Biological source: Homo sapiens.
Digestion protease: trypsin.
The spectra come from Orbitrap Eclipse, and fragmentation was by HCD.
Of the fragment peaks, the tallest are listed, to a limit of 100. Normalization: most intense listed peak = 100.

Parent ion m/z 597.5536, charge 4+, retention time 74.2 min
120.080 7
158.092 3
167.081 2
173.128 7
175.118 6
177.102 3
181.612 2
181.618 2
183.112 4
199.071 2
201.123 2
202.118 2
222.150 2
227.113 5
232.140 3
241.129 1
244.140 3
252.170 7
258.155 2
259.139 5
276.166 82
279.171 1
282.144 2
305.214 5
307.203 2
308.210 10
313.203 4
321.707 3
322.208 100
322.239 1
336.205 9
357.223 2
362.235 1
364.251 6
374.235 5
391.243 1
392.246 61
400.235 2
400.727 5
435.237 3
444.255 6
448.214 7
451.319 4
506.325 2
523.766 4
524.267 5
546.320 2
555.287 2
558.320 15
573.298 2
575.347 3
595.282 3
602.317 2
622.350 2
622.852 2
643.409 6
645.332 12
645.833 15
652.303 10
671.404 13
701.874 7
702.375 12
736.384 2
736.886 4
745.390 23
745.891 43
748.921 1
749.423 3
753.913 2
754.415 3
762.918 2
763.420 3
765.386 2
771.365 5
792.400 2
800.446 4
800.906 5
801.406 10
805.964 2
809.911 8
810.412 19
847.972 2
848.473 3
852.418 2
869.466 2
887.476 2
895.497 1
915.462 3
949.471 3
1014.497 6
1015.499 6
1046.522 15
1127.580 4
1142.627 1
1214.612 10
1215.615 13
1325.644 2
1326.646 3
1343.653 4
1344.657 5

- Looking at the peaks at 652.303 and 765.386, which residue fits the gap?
  The match is leucine or isoleucine (L/I): gap 113.083, residue mass 113.084.

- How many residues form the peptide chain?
  Residue count: 19.

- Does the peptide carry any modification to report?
  Modified: yes (a TMTpro tag on the N-terminus and phosphorylation on S3).

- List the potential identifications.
  (tmtpro)-SPS(ph)LESLSRPPSLGFGDTR (prob. 0.95); alternatively (tmtpro)-S(ph)PSLESLSRPPSLGFGDTR (prob. 0.05)
The peaks do not settle the modification site.

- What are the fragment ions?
  y1 at 175.118 | y2 at 276.166 | y4 at 448.214 | y5 at 595.282 | y6 at 652.303 | y7 at 765.386 | y8 at 852.418 | y9 at 949.471 | y10 at 1046.522 | y10(2+) at 523.766 | y12(2+) at 645.332 | y13(2+) at 701.874 | y14(2+) at 745.390 | y15(2+) at 809.911 | b1 at 392.246 | y1-NH3 at 158.092 | y2-H2O at 258.155 | y2-NH3 at 259.139 | y14-H2O(2+) at 736.384 | y15-H2O(2+) at 800.906 | b3-H3PO4 at 558.320 | b4-H3PO4 at 671.404 | b5-H3PO4 at 800.446 | b6-H3PO4 at 887.476 | b9-H3PO4(2+) at 622.350 | b12-H3PO4(2+) at 762.918 | b14-H3PO4(2+) at 847.972 | a1 at 364.251 | int(SL-CO) at 173.128 | int(SL-H2O) at 183.112 | int(SL) at 201.123 | int(SR) at 244.140 | int(PPS) at 282.144 | int(LSR) at 357.223 | int(SLSR) at 444.255 | immonium F at 120.080 | intact tag at 305.214 | y10(2+) iso1 at 524.267 | b9-H3PO4(2+) iso1 at 622.852 | y12(2+) iso1 at 645.833 | y14-H2O(2+) iso1 at 736.886 | b12-H3PO4(2+) iso1 at 763.420 | b14-H3PO4(2+) iso1 at 848.473